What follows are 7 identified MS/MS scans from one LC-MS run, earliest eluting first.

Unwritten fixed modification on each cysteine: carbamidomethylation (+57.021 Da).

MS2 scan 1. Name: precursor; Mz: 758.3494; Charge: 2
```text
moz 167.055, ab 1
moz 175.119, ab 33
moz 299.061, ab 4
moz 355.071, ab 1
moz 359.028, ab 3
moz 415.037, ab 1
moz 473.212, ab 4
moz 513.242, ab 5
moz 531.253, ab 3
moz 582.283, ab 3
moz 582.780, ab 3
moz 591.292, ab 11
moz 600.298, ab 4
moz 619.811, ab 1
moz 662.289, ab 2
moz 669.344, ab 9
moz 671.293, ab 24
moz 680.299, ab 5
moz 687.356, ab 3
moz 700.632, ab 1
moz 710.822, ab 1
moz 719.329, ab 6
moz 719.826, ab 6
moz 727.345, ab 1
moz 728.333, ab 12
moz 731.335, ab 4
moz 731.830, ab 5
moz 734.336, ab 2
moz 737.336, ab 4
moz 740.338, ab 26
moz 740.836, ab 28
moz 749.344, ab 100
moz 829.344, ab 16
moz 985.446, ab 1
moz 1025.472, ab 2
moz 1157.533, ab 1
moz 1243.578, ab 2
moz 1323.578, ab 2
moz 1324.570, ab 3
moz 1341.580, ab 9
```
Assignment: SGGDRPGSDRPGSDR (90%)
Taxon: Frankia alni
Order not shown by the fragments: S1-D4, P6-D9, P11-D14
Peak assignments: y1 at 175.119, b5 at 473.212, y5-H2O at 513.242, y5 at 531.253, y11-H2O²⁺ at 591.292, y11²⁺ at 600.298, b14-H2O²⁺ at 662.289, y6-H2O at 669.344, b14²⁺ at 671.293, y6 at 687.356, parent-H2O²⁺ at 749.344, b9 at 829.344, b10 at 985.446, y10-H2O at 1025.472, b14-H2O at 1323.578, b14 at 1341.580

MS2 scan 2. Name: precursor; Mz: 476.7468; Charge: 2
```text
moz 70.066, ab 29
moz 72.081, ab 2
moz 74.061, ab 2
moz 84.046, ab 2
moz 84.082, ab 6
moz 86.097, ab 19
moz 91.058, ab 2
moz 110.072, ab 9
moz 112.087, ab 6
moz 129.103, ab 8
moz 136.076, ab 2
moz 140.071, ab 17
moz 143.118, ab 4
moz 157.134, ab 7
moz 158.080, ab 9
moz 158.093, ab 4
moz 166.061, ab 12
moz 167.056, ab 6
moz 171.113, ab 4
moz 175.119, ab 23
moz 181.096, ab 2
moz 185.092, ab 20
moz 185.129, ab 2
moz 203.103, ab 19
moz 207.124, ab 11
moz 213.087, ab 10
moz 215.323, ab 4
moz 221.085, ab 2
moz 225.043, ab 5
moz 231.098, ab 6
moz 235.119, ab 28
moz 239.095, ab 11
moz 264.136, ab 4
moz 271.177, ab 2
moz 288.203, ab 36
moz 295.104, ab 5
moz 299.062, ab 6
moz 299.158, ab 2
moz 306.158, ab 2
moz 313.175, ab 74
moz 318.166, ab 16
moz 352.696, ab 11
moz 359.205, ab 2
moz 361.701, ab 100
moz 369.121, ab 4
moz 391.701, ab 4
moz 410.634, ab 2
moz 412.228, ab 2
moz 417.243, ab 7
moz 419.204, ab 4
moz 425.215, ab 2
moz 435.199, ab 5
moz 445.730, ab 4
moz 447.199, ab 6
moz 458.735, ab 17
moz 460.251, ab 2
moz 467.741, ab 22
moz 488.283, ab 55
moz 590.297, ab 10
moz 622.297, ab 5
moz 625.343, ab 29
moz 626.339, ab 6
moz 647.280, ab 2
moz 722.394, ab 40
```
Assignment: ETPHAEIR (99%)
Taxon: Frankia alni
Order not shown by the fragments: none
Peak assignments: P immonium at 70.066, T immonium at 74.061, E-H2O immonium at 84.046, L/I immonium at 86.097, H immonium at 110.072, R-NH3 immonium at 112.087, y1-NH3 at 158.093, y1 at 175.119, a2 at 203.103, internal-PH-CO at 207.124, b2-H2O at 213.087, b2 at 231.098, internal-PH at 235.119, y2-NH3 at 271.177, y2 at 288.203, internal-PHA at 306.158, y5²⁺ at 313.175, y6-H2O²⁺ at 352.696, y6²⁺ at 361.701, y7²⁺ at 412.228, y3 at 417.243, internal-PHAE at 435.199, b4-H2O at 447.199, parent-H2O²⁺ at 467.741, y4 at 488.283, y5 at 625.343, b6-H2O at 647.280, y6 at 722.394

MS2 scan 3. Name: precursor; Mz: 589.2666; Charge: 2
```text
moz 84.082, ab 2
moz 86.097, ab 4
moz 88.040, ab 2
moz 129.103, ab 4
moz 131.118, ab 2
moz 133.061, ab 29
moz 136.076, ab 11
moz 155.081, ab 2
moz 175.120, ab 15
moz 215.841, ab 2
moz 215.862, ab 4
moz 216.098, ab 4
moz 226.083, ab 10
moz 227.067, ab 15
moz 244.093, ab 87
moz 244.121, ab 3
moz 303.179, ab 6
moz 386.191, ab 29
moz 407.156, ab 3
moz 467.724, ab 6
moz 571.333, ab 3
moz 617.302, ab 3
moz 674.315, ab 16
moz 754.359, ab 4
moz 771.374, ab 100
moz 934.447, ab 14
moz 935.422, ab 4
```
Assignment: DQYPGGQEQR (99%)
Taxon: Frankia alni
Order not shown by the fragments: D1-Q2, G6-E8
Peak assignments: a1 at 88.040, Y immonium at 136.076, internal-PG at 155.081, y1 at 175.120, a2 at 216.098, b2-H2O at 226.083, b2-NH3 at 227.067, b2 at 244.093, y2 at 303.179, y7²⁺ at 386.191, b3 at 407.156, y8²⁺ at 467.724, y5 at 617.302, y6 at 674.315, y7-NH3 at 754.359, y7 at 771.374, y8 at 934.447

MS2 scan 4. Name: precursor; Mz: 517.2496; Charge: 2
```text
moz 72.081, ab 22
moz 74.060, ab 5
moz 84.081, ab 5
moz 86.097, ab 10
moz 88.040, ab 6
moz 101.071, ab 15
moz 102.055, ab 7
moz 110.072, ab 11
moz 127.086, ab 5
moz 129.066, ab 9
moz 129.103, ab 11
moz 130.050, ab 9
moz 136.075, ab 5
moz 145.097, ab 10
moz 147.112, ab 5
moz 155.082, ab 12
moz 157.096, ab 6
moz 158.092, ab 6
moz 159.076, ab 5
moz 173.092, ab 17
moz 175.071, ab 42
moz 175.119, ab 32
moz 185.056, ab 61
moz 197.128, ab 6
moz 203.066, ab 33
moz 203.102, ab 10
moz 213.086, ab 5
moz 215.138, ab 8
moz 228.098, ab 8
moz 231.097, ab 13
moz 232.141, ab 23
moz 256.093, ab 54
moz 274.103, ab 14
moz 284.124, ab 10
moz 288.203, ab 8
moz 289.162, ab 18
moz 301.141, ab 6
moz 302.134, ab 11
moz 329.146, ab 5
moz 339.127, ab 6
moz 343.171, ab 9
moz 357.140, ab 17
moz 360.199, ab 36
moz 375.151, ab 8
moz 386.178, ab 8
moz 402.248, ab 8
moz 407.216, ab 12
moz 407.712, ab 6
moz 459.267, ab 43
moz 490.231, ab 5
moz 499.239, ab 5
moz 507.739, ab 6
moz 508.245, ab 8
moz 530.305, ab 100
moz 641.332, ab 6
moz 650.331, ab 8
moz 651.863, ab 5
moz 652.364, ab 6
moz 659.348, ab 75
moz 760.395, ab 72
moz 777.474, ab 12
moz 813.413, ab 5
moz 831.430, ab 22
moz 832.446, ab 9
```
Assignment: DSATEAVQGR (99%)
Taxon: Frankia alni
Order not shown by the fragments: D1-S2
Peak assignments: V immonium at 72.081, T immonium at 74.060, a1 at 88.040, Q immonium at 101.071, E immonium at 102.055, internal-AT-CO at 145.097, internal-AT-H2O at 155.082, y1-NH3 at 158.092, internal-SA at 159.076, internal-AT at 173.092, a2 at 175.071, y1 at 175.119, b2-H2O at 185.056, b2 at 203.066, internal-TE-CO at 203.102, internal-TE-H2O at 213.086, internal-TE at 231.097, y2 at 232.141, b3-H2O at 256.093, b3 at 274.103, internal-ATE-H2O at 284.124, internal-ATE at 302.134, y3-NH3 at 343.171, b4-H2O at 357.140, y3 at 360.199, b4 at 375.151, y8-H2O²⁺ at 407.216, y4 at 459.267, parent-H2O²⁺ at 508.245, y5 at 530.305, y6-H2O at 641.332, y6 at 659.348, y7 at 760.395, y8 at 831.430

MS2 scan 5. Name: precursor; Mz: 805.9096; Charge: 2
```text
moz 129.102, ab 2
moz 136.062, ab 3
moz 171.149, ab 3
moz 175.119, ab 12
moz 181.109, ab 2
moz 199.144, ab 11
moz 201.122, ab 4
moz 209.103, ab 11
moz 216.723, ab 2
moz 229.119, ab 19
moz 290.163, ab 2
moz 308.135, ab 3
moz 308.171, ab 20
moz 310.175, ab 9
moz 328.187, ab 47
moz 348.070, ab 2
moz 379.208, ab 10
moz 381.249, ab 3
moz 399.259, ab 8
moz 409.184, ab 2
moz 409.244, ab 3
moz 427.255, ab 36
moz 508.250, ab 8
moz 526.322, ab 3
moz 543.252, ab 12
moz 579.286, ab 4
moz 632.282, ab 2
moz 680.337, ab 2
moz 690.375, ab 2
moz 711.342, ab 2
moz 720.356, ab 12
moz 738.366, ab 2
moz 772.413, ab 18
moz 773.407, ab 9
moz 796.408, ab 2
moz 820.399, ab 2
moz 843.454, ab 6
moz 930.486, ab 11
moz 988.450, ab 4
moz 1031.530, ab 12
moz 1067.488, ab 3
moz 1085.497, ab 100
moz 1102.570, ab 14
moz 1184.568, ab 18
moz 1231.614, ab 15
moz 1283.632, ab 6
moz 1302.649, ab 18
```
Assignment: EVVVVPSSSSGEAAHR (90%)
Taxon: Frankia alni
Order not shown by the fragments: E1-V2, S7-H15
Peak assignments: internal-VV-CO at 171.149, y1 at 175.119, internal-AH-CO at 181.109, internal-VV at 199.144, a2 at 201.122, internal-AH at 209.103, b2 at 229.119, b3-H2O at 310.175, b3 at 328.187, a4 at 399.259, internal-EAAH at 409.184, b4-H2O at 409.244, b4 at 427.255, b5 at 526.322, y11²⁺ at 543.252, y10 at 988.450, y11-H2O at 1067.488, y11 at 1085.497, y12 at 1184.568, y13 at 1283.632
Looks chimeric with: VAHAEATSAPGGMGVVR/2 at m/z 805.41, with b3 at 308.171, b4 at 379.208, b5 at 508.250, b6 at 579.286, b7 at 680.337, y8 at 772.413, y9 at 843.454, y10 at 930.486, y11 at 1031.530, y12 at 1102.570, y13 at 1231.614, y14 at 1302.649

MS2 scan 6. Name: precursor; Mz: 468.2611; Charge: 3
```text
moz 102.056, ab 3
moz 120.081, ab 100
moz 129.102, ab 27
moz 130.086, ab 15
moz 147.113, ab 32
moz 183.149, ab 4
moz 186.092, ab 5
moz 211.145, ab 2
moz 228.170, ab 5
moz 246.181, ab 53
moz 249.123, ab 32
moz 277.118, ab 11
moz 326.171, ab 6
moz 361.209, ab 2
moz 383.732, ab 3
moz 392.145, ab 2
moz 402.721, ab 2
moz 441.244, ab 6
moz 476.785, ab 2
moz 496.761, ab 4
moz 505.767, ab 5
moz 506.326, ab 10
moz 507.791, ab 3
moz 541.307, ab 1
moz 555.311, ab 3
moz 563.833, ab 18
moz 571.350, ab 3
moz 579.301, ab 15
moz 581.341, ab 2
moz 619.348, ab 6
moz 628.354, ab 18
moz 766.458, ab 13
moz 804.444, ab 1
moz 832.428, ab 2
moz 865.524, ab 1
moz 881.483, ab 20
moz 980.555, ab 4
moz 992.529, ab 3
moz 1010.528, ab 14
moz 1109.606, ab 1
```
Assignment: FEDGKRVPLDVK (99%)
Taxon: Frankia alni
Order not shown by the fragments: G4-V7, P8-L9
Peak assignments: E immonium at 102.056, F immonium at 120.081, y1-H2O at 129.102, y1-NH3 at 130.086, y1 at 147.113, internal-PL-CO at 183.149, internal-PL at 211.145, y2-H2O at 228.170, y2 at 246.181, a2 at 249.123, b2 at 277.118, internal-PLD at 326.171, y3 at 361.209, b3 at 392.145, y10²⁺ at 563.833, y5 at 571.350, b10²⁺ at 579.301, y11-H2O²⁺ at 619.348, y11²⁺ at 628.354, b7 at 832.428

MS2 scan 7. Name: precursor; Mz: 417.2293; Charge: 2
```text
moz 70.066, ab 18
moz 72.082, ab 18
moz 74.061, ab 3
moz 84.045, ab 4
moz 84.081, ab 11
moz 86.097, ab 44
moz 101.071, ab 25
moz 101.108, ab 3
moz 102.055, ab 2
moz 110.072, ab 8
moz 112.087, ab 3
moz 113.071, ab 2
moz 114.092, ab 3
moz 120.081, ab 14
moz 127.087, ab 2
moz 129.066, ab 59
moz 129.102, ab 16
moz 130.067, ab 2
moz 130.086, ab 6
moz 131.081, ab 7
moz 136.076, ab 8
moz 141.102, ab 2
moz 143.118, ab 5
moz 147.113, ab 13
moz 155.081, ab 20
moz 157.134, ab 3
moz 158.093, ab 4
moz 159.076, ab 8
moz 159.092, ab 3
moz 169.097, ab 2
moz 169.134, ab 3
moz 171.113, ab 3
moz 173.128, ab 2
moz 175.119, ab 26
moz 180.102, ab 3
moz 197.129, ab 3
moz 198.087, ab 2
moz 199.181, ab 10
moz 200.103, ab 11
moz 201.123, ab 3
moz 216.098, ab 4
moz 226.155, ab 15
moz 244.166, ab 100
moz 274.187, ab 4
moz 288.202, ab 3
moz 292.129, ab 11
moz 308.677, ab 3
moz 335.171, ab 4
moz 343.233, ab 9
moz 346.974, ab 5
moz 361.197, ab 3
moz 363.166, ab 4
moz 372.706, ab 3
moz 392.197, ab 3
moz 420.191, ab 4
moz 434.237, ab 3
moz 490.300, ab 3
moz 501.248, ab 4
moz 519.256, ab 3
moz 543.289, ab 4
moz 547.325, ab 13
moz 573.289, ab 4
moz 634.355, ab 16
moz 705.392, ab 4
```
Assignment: AGASGFVPK (99%)
Taxon: Frankia alni
Order not shown by the fragments: A1-G2
Peak assignments: P immonium at 70.066, V immonium at 72.082, K-NH3 immonium at 84.081, a2 at 101.071, K immonium at 101.108, F immonium at 120.081, b2 at 129.066, y1-H2O at 129.102, y1-NH3 at 130.086, internal-AS-CO at 131.081, y1 at 147.113, internal-AS at 159.076, internal-VP-CO at 169.134, internal-VP at 197.129, internal-GAS-H2O at 198.087, b3 at 200.103, internal-GAS at 216.098, y2-H2O at 226.155, y2 at 244.166, internal-SGF at 292.129, y6-H2O²⁺ at 308.677, y3 at 343.233, internal-ASGF at 363.166, y8-H2O²⁺ at 372.706, y4 at 490.300, y5 at 547.325, y6 at 634.355, y7 at 705.392

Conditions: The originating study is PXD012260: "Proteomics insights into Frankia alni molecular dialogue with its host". This one is from Frankia alni ACN14a. Protease: trypsin. Instrument | Q Exactive.